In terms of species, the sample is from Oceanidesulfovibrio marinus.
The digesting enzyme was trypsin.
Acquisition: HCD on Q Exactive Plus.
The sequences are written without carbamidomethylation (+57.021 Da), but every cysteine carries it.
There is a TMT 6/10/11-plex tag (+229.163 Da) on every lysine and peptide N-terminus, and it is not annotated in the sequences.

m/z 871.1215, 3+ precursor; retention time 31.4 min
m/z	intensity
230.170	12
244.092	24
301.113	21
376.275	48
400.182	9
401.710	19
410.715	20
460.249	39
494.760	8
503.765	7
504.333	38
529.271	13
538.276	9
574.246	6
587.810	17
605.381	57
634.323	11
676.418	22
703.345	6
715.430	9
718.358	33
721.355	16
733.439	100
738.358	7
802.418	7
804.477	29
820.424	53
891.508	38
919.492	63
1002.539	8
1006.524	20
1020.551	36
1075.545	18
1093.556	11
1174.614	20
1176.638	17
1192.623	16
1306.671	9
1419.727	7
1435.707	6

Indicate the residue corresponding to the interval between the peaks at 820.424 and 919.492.
Between the peaks lies a gap of 99.068, matching valine (V), for which the residue mass is 99.068.

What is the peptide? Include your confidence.
  SSTESVVSSVNEGVESAGATQK [0.99]

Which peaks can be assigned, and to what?
y1 376.275
y2 504.333
y3 605.381
y4 676.418
y5 733.439
y6 804.477
y7 891.508
y8 1020.551
y10 1176.638
y12 1419.727
b4 634.323
b5 721.355
b6 820.424
b7 919.492
b8 1006.524
b9 1093.556
b10 1192.623
b11 1306.671
b12 1435.707
y5-H2O 715.430
y8-H2O 1002.539
b5-H2O 703.345
b6-H2O 802.418
b9-H2O 1075.545
b10-H2O 1174.614
int(NE) 244.092
int(NEG) 301.113
int(VNEG) 400.182
tag ion 230.170

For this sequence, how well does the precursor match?
Computed m/z 871.1203, giving +1.4 ppm error.